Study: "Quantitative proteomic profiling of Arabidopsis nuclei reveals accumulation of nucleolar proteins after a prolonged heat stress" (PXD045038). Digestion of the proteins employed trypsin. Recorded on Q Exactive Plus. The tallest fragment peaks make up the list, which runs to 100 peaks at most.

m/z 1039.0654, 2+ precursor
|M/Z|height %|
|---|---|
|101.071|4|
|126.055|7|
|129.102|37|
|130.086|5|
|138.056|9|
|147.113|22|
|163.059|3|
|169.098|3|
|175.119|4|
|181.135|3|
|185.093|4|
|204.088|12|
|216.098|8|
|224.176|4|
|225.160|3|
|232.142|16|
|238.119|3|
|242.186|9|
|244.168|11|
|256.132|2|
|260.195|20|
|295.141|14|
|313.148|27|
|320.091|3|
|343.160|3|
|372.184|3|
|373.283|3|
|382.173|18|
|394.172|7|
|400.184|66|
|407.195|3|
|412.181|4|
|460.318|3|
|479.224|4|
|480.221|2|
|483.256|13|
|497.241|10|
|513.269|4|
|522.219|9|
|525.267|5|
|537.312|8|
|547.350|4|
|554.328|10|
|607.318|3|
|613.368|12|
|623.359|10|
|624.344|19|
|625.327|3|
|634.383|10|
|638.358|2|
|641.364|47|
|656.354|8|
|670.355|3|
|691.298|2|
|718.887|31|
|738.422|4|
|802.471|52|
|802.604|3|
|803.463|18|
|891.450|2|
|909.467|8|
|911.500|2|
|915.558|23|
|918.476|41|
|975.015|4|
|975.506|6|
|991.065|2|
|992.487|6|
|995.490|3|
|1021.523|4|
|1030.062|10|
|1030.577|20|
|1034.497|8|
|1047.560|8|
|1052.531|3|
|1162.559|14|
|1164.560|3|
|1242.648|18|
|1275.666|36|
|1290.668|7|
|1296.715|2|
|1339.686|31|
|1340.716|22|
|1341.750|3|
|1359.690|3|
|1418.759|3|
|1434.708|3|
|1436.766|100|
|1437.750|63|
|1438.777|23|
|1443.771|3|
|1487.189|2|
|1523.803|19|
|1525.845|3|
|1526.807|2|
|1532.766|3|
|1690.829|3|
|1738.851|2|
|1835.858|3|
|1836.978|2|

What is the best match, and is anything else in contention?
KLPSQSPPPDDIPASSSLIK - 99%

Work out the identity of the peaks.
147.113  y1
260.195  y2
373.283  y3
460.318  y4
547.350  y5
634.383  y6
802.471  y8
915.558  y9
1030.577  y10
1242.648  y12
1339.686  y13
670.355  y13++
1436.766  y14
718.887  y14++
1523.803  y15
1738.851  y17
918.476  y18++
975.015  y19++
242.186  b2
554.328  b5
641.364  b6
738.422  b7
1047.560  b10
1162.559  b11
1275.666  b12
1443.771  b14
909.467  b18++
129.102  y1-H2O
130.086  y1-NH3
1418.759  y14-H2O
224.176  b2-H2O
225.160  b2-NH3
537.312  b5-NH3
623.359  b6-H2O
624.344  b6-NH3
613.368  a6
1030.062  precursor-H2O++
169.098  int PA
185.093  int PS
216.098  int SQ
238.119  int PAS-H2O
256.132  int PAS
343.160  int PASS
400.184  int PSQS
407.195  int PPPD
522.219  int PPPDD
101.071  Q immonium

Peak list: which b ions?
b2, b5, b6, b7, b10, b11, b12, b14 and b18.

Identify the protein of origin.
Chaperone protein ClpB1 (CLPB1, P42730), residues 72 to 91 (not unique: other genes encoding it, 1).

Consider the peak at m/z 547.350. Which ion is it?
For m/z 547.350, the assignment is y5: the last 5 residues (SSLIK), charge 1+.

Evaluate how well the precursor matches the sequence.
The error is +2.9 ppm relative to the theoretical m/z of 1039.0624.